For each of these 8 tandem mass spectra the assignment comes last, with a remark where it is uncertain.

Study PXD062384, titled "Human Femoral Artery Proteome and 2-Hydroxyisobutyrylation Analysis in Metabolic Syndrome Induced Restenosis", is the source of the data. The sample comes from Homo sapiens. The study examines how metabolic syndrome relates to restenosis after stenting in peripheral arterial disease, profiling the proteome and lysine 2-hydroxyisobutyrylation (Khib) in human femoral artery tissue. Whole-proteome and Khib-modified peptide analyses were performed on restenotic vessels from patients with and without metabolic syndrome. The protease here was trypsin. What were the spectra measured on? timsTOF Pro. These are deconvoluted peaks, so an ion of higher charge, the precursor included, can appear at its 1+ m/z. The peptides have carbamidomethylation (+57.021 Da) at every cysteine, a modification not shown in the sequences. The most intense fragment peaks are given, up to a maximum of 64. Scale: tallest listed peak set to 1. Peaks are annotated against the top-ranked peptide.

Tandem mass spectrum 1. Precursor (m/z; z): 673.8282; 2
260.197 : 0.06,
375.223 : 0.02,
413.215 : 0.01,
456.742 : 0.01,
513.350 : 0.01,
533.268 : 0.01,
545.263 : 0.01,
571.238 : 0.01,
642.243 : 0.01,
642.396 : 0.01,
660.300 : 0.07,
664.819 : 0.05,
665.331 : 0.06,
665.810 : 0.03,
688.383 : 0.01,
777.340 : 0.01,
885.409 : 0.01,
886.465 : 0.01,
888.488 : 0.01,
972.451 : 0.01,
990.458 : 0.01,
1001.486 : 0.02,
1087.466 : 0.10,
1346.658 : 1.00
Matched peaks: y2 (260.197), y3 (375.223), b5 (545.263), b6 (660.300), b9 (885.409), b10 (972.451), b11 (1087.466), prec-18^2+ (664.819), prec (1346.658)
First choice: SSDRVDGPASN[+0.9840]LK
Est. probability: 0.75
Other possibilities: none

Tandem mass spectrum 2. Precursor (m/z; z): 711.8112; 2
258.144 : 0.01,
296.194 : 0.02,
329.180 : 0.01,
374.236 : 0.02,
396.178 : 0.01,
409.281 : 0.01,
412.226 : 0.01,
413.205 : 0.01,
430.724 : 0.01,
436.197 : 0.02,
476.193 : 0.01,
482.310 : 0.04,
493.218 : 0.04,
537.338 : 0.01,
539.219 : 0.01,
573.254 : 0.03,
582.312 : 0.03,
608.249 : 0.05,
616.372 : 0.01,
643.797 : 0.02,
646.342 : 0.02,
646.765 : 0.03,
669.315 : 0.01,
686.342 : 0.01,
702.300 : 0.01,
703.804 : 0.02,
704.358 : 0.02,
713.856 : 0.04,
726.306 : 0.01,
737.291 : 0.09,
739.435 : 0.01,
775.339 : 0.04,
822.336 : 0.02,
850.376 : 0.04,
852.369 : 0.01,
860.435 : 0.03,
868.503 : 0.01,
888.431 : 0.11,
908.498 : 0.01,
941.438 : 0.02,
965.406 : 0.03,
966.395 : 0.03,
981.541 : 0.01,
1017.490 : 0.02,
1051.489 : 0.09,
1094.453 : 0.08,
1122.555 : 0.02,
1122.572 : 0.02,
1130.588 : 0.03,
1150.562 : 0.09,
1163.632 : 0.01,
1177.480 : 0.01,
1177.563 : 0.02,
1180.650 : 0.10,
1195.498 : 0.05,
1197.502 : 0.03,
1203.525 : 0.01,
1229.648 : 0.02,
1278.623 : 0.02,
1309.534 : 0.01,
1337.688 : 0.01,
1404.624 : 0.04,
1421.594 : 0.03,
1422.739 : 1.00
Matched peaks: y3 (436.197), y4 (493.218), y5 (608.249), y6 (737.291), y7 (850.376), y8 (965.406), y9 (1094.453), y10 (1195.498), y11 (1309.534), b3 (329.180), b5 (573.254), b6 (686.342), y4-17 (476.193), y9-17^2+ (539.219), y10-18 (1177.480), y11-17^2+ (646.765), b6-17 (669.315)
First choice: INTEDLEDGTCR
Est. probability: 0.99
Other possibilities: none
Backbone bonds with an ion: 9 of 11 | Specificity: one end was not made by the enzyme

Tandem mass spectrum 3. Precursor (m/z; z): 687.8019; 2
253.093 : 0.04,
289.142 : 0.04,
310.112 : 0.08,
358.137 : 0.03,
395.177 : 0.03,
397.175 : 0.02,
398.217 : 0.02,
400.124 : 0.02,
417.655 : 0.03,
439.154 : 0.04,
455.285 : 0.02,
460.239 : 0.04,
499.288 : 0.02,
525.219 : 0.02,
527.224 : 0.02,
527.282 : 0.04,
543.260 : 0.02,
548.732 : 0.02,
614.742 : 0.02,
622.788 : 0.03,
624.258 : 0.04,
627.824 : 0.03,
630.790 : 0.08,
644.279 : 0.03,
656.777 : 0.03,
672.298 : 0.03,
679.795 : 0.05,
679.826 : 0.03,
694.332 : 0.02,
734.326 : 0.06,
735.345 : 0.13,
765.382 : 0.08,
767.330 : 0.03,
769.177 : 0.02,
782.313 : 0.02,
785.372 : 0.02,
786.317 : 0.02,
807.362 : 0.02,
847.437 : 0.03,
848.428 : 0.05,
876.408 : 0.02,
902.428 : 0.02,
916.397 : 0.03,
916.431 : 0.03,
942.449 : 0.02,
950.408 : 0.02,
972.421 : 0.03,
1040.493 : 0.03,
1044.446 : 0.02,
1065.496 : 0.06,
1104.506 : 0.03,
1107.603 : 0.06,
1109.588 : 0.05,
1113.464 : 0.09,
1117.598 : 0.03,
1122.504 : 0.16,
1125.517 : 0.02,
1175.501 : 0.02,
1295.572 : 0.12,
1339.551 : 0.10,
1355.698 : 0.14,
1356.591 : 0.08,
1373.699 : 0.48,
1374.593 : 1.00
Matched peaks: y9 (1065.496), y10 (1122.504), b2 (253.093), b3 (310.112), b9 (950.408), b10 (1113.464), b11^2+ (614.742), y10-18 (1104.506), prec (1374.593)
First choice: DHGETAFAVYDK with a sodium ion in place of a proton (+21.982 Da); the site is not settled
Est. probability: 0.35
Other possibilities: none

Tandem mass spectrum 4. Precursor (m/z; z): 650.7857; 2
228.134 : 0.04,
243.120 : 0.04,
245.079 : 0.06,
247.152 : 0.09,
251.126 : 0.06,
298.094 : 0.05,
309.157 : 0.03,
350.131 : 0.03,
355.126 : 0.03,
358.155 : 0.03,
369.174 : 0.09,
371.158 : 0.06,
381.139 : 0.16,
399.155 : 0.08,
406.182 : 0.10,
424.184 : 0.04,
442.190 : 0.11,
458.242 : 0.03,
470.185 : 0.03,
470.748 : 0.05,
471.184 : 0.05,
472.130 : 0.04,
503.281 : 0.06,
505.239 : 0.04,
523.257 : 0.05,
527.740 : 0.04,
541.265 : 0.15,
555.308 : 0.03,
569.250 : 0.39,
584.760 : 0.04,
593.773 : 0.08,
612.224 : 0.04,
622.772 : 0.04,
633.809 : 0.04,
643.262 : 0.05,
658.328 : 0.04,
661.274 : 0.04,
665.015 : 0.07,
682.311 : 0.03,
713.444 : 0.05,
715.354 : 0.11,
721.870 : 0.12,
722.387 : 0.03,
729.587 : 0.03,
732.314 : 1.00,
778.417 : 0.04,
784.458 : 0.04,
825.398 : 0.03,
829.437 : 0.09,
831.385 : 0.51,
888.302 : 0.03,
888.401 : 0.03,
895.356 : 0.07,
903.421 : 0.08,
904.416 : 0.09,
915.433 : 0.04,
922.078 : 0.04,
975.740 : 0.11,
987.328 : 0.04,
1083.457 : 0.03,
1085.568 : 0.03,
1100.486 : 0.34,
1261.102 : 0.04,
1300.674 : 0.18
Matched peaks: y3 (406.182), y6 (831.385), y9 (1100.486), b4 (399.155), b5 (470.185), b6 (569.250), b7 (732.314), y9-17 (1083.457), b4-18 (381.139), a5 (442.190), D[-18.0106]TAV internal (369.174)
First choice: AED[-18.0106]TAVYYCAR
Est. probability: 0.70
Other possibilities: AEDT[-18.0106]AVYYCAR (0.20)

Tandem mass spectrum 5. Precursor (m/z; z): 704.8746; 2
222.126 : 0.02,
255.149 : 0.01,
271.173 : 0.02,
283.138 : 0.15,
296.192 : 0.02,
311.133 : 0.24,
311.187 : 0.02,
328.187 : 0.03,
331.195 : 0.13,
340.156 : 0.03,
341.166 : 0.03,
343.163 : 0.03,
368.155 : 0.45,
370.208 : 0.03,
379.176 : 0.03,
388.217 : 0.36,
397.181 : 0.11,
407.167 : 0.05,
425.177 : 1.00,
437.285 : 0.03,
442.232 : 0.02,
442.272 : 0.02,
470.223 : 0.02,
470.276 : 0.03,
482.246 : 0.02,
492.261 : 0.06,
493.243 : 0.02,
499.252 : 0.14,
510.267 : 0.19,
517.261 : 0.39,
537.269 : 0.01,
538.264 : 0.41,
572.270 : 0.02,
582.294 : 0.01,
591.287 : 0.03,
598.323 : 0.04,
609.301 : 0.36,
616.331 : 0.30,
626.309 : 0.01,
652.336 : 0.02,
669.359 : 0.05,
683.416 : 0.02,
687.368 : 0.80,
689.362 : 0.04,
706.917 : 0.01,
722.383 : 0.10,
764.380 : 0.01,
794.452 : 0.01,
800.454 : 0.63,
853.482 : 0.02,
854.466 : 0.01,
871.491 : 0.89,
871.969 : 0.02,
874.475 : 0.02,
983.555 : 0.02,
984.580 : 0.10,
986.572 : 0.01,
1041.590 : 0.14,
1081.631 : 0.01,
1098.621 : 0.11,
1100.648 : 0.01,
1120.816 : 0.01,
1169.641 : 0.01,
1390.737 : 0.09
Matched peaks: y3 (331.195), y4 (388.217), y5 (517.261), y6 (616.331), y7 (687.368), y8 (800.454), y9 (871.491), y10 (984.580), y11 (1041.590), y12 (1098.621), y13 (1169.641), b4 (311.133), b5 (368.155), b6 (425.177), b7 (538.264), b8 (609.301), b9 (722.383), y4-18 (370.208), y5-18 (499.252), y6-18 (598.323), y7-18 (669.359), y9-18 (853.482), y9-17 (854.466), b6-18 (407.167), b8-18 (591.287), b11-18 (874.475), a4 (283.138), a6 (397.181), a7 (510.267)
First choice: [-18.0106]-EAGAGGLAIAVEGPSK
Est. probability: 0.75
Other possibilities: none

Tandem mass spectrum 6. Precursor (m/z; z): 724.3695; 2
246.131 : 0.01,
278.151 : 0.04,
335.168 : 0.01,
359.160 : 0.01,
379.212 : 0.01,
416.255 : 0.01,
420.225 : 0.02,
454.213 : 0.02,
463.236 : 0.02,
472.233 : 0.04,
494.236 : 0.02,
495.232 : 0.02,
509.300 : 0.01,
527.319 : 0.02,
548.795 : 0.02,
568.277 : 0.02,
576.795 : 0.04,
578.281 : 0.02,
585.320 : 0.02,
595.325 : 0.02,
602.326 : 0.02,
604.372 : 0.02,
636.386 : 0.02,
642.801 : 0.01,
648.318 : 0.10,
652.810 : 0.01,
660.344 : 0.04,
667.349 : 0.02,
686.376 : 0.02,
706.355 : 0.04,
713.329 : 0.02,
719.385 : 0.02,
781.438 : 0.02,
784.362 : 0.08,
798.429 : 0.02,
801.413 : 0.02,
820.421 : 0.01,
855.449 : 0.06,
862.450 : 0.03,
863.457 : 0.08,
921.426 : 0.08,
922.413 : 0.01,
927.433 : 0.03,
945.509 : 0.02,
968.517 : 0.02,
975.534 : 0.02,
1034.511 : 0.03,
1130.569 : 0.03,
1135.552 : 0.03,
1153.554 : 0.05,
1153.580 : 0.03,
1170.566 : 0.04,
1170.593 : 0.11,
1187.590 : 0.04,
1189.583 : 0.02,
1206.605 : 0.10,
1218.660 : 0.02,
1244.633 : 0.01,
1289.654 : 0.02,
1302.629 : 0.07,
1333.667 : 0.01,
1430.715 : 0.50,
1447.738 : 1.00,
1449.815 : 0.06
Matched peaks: y2 (278.151), y6 (713.329), y7 (784.362), y8 (921.426), y9 (1034.511), y10 (1135.552), y10^2+ (568.277), y11 (1206.605), y12^2+ (660.344), b5 (527.319), b8 (863.457), b11 (1170.593), y11-17 (1189.583), y12-17 (1302.629), b5-18 (509.300), b9-17 (945.509), b11-17 (1153.554), b11-18^2+ (576.795), b12-17^2+ (642.801), prec (1447.738)
First choice: QIATLHAQVADMK, carrying a sodium ion in place of a proton (+21.982 Da) at an undetermined site
Est. probability: 0.90
Other possibilities: none

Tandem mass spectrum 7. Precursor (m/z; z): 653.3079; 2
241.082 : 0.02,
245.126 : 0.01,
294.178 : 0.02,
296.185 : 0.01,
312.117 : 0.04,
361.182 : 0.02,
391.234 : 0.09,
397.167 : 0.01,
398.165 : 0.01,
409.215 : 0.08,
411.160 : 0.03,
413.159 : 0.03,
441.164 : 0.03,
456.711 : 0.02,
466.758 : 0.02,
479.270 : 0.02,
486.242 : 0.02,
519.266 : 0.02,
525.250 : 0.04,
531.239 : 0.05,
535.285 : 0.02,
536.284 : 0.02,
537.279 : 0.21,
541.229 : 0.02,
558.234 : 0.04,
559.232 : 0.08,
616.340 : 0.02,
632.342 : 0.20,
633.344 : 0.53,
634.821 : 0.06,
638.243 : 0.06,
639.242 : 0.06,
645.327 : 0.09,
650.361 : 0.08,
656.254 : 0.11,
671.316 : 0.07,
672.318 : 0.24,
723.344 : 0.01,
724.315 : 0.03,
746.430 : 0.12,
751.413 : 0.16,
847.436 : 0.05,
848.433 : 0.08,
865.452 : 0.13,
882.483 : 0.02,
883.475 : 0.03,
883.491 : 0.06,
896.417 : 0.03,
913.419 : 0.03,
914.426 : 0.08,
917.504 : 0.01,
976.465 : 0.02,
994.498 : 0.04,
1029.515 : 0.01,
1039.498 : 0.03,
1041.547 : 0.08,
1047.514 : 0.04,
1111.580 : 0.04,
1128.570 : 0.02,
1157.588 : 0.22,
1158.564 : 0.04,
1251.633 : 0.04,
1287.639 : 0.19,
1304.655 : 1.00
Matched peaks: y3 (409.215), y4 (537.279), y5 (650.361), y6 (751.413), y7 (865.452), y8 (994.498), b2 (241.082), b3 (312.117), b4 (441.164), b6 (656.254), y4-18 (519.266), y5-18 (632.342), y5-17 (633.344), y7-18 (847.436), y7-17 (848.433), y9-18 (1047.514), y10-18 (1158.564), b6-18 (638.243)
First choice: EE[-18.0106]AENTLQSFR
Est. probability: 0.45
Other possibilities: E[-18.0106]EAENTLQSFR (0.20); EEAE[-18.0106]NTLQSFR (0.20)

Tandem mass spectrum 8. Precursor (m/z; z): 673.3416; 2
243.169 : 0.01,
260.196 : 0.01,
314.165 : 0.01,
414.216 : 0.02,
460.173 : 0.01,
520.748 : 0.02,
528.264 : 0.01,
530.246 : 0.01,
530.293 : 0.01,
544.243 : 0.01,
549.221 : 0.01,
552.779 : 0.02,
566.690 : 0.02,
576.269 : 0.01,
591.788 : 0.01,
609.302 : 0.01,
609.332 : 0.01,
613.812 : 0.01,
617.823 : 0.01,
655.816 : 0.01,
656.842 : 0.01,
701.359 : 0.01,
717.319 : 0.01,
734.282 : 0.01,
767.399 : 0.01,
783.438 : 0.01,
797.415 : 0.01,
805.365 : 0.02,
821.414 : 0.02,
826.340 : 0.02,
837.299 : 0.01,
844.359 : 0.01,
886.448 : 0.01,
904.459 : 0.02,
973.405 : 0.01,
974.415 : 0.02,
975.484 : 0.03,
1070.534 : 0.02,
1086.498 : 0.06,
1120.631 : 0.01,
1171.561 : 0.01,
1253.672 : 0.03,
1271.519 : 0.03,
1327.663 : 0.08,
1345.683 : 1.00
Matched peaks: y2 (260.196), y7 (767.399), y8 (904.459), y9 (975.484), b8 (844.359), b9 (973.405), b10 (1086.498), y2-17 (243.169), y8-18 (886.448), b8-18 (826.340), b11-17^2+ (591.788), prec (1345.683), b9 M+1 (974.415)
First choice: ELQAHGADELLK with a sodium ion in place of a proton (+21.982 Da) (unlocalised)
Est. probability: 0.40
Other possibilities: none